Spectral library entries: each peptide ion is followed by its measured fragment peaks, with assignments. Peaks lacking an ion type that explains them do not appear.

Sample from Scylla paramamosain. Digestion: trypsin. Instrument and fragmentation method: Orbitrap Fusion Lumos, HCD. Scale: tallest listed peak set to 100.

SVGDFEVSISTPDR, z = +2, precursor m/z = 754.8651
BEGIN PEAKS
#1 (120.081 : 83.4) immonium F
#2 (158.092 : 12.6) y1-NH3
#3 (159.113 : 52.7) a2
#4 (175.119 : 100.0) y1
#5 (187.108 : 15.6) b2
#6 (370.172 : 22.3) y3-NH3
#7 (387.200 : 11.6) y3
#8 (575.278 : 17.0) y5
#9 (775.394 : 41.0) y7
#10 (874.462 : 31.0) y8
#11 (1003.506 : 18.4) y9
#12 (1150.575 : 16.6) y10
#13 (1322.619 : 17.7) y12
END PEAKS
Probability correct: 99%